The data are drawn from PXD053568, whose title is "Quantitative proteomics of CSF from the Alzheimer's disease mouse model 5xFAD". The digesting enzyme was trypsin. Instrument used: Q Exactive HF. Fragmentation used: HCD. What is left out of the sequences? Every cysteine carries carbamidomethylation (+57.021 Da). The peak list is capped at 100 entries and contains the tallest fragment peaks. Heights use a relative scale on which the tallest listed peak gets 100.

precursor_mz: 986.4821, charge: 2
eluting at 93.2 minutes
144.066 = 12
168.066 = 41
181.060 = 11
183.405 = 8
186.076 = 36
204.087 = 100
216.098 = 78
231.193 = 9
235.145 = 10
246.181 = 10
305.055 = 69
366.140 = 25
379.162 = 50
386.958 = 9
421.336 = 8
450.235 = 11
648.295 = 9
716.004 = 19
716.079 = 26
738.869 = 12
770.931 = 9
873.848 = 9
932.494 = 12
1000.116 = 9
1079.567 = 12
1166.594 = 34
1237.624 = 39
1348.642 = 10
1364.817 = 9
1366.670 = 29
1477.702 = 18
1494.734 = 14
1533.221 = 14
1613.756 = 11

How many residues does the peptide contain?
The peptide has 17 residues.

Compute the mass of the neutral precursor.
1970.950 Da [(m/z − 1.00728) × 2].

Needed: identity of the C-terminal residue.
Lysine, i.e. K.

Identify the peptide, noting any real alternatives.
SQYVQEASFDEVETLVK (99%)

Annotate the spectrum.
mz,ion
246.18,y2 +VK
932.49,y8
1079.57,y9 +F
1166.59,y10 +S
1237.62,y11 +A
1366.67,y12 +E
1494.73,y13 +Q
216.10,b2 +SQ
379.16,b3 +Y
1477.70,y13-NH3
738.87,y13-H2O++

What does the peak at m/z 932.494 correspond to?
That peak, m/z 932.494, is y8: the last 8 residues (DEVETLVK), charge 1+.

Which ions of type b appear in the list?
b2 and b3.